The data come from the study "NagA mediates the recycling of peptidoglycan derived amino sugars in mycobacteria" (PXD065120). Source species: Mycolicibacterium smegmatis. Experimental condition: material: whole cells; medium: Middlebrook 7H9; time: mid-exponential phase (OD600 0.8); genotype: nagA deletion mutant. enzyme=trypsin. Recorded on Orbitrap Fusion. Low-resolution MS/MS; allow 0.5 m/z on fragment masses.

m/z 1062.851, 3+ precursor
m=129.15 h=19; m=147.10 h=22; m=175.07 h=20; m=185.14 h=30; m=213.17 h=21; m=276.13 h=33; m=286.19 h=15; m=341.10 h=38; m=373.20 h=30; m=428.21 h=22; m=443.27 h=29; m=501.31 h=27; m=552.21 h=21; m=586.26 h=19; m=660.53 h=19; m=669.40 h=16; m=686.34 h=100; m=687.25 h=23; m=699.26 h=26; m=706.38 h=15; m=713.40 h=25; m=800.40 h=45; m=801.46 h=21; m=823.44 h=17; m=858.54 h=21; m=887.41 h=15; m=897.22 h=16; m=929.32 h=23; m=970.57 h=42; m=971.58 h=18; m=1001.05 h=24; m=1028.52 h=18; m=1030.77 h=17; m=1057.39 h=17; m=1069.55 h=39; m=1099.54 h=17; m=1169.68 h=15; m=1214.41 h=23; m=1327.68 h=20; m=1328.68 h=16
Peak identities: 147.10: y1+, 276.13: y2+, 373.20: y3+, 501.31: y4+, 713.40: y6+, 800.40: y7+, 970.57: y9+, 1069.55: y10+, 129.15: y1-H2O+, 858.54: b15-H2O++, 1001.05: b18-H2O++, 801.46: y7+ iso1, 971.58: y9+ iso1
Sequence: QAC[Carbamidomethyl]DFRDNLAELNDAGLDVVGISPDKPEK
Confidence: probable
Modified residues: carbamidomethylation on C3 | Formula: C135H216N38O49S | Backbone bonds with an ion: 8 of 28 | Order taken from the database: Q1-V19, G21-I22, P24-D25